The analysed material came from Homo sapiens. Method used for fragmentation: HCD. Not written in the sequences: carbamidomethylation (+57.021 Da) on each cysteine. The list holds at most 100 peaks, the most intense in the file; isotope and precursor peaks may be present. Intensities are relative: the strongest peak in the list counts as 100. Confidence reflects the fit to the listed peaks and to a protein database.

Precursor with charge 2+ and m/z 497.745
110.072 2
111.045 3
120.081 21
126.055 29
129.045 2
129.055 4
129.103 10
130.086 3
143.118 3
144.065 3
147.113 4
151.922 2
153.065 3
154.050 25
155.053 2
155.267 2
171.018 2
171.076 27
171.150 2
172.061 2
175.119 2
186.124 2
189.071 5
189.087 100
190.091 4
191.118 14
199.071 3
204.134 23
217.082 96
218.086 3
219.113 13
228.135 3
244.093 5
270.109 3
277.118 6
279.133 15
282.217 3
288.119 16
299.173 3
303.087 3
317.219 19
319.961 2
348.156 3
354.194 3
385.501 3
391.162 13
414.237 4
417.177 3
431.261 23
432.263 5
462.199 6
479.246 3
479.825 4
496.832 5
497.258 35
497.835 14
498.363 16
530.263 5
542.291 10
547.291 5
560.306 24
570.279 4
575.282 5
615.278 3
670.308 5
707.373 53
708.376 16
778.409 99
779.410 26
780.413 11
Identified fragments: 147.113 = y1, 204.134 = y2, 317.219 = y3, 431.261 = y4, 560.306 = y5, 707.373 = y6, 354.194 = y6++, 778.409 = y7, 217.082 = b2, 288.119 = b3, 129.103 = y1-H2O, 130.086 = y1-NH3, 186.124 = y2-H2O, 414.237 = y4-NH3, 542.291 = y5-H2O, 199.071 = b2-H2O, 270.109 = b3-H2O, 417.177 = b4-H2O, 189.087 = a2, 191.118 = int AF-CO, 219.113 = int AF, 228.135 = int NL, 244.093 = int EN, 277.118 = int FE, 348.156 = int EAF, 391.162 = int FEN, 462.199 = int AFEN, 120.081 = Imm-F, 190.091 = a2 isotope, 218.086 = b2 isotope, 432.263 = y4 isotope, 708.376 = y6 isotope, 779.410 = y7 isotope, 780.413 = y7 2nd isotope
First choice: SEAFENLGK
Assignment confidence: 0.99
PTMs: none; Elemental formula: C43H67N11O16; Explained intensity: 72%; Cleavages seen: 7 of 8; Source protein: Holliday junction recognition protein (HJURP, Q8NCD3); Position in protein: 498-506; Residues the ladder does not order: S1-E2